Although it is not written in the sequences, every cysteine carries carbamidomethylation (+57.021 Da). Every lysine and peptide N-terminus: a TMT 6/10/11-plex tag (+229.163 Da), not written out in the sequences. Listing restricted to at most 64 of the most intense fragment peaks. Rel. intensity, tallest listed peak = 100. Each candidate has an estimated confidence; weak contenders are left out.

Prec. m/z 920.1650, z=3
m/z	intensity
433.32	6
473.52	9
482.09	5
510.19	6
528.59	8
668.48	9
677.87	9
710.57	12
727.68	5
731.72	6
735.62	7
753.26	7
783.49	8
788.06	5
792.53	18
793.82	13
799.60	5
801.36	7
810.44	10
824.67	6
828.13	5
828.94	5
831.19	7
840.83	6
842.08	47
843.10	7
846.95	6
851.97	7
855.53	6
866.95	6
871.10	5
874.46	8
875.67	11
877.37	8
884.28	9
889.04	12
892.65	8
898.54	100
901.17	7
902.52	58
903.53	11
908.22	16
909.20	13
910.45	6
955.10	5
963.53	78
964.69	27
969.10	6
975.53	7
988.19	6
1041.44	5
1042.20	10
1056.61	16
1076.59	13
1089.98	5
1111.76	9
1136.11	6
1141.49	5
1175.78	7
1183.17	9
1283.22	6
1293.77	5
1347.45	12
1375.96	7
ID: HFWEQVPTVTEVLPGVTVFTSR
ID confidence: 99%
Could also be: none
Formula: C126[13C]4H197N30[15N]O35; Theoretical neutral mass: 2757.4693 Da; Precursor error: +1.4 ppm; Matched intensity: 45%; Backbone bonds with an ion: 7 of 21; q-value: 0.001; Taxon: Paratrimastix pyriformis; Measured neutral mass: 2757.473 Da; Order not fixed by the main ion series: H1-V6, P7-E11, P14-G15, T17-V18, F19-R22
Matched peaks:
* 898.54 = b13++
* 963.53 = y9
* 842.08 = b12++
* 964.69 = y9 M+1
* 792.53 = b11++ or y7-NH3
* 1056.61 = b6
* 1076.59 = y10
* 710.57 = y6
* 892.65 = y17-H2O++
* 975.53 = b15++
* 1175.78 = y11
* 851.97 = y16++
* 510.19 = y4

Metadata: The sample analysed here came from Paratrimastix pyriformis. Proteins were proteolysed with trypsin. Recorded with CID fragmentation (instrument: Orbitrap Fusion). Expect fragment mass errors of up to 0.5 m/z.